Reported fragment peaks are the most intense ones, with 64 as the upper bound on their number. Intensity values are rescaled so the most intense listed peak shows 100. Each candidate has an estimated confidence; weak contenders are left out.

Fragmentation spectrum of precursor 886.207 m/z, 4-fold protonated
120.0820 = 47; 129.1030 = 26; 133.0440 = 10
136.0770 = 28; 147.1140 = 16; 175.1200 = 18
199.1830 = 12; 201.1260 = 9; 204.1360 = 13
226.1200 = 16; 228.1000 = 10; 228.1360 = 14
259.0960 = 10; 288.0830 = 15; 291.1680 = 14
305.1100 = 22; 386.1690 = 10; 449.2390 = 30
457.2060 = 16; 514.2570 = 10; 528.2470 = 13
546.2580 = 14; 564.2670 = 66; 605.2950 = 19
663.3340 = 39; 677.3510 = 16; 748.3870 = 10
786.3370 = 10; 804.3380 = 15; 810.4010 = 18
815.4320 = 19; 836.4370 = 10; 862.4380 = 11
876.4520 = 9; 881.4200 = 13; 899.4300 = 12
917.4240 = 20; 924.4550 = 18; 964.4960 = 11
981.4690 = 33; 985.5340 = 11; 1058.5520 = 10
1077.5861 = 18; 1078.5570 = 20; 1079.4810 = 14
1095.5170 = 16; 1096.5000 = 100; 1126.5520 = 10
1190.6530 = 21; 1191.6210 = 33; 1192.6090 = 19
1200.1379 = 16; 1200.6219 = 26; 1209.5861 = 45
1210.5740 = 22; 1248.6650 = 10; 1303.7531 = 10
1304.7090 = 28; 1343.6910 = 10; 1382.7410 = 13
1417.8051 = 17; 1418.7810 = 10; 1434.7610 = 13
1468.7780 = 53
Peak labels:
147.1140 → y1 +K
204.1360 → y2 +G
291.1680 → y3 +S
449.2390 → y5 +SA
564.2670 → y6 +D
663.3340 → y7 +V
810.4010 → y8 +F
924.4550 → y9 +N
981.4690 → y10 +G
1095.5170 → y11 +N
1434.7610 → y14 +LLI
546.2580 → b7
804.3380 → b9 +EE
917.4240 → b10 +I
129.1030 → y1-H2O
228.1000 → b3-H2O
386.1690 → b5-H2O
457.2060 → b6-H2O
528.2470 → b7-H2O
786.3370 → b9-H2O
899.4300 → b10-H2O
1126.5520 → b12-H2O
120.0820 → imm F
Interpretation: GTSSAAAEEIINPSVQVSHTQLLINGNFVDSASGK [90%]
Modifications: none; Elemental formula: C151H245N43O55; Calculated mass: 3540.7696 Da; Cleavages seen: 14 of 34

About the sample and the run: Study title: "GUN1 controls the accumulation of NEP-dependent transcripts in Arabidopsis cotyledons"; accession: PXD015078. Sampled organism(s): Arabidopsis thaliana. Sample details: strain: Col-0; genotype: wild type; material: seedlings (cotyledons); treatment: lincomycin; time: 6 days after sowing; extract: soluble protein fraction. Protease: trypsin. Data acquired on Q Exactive.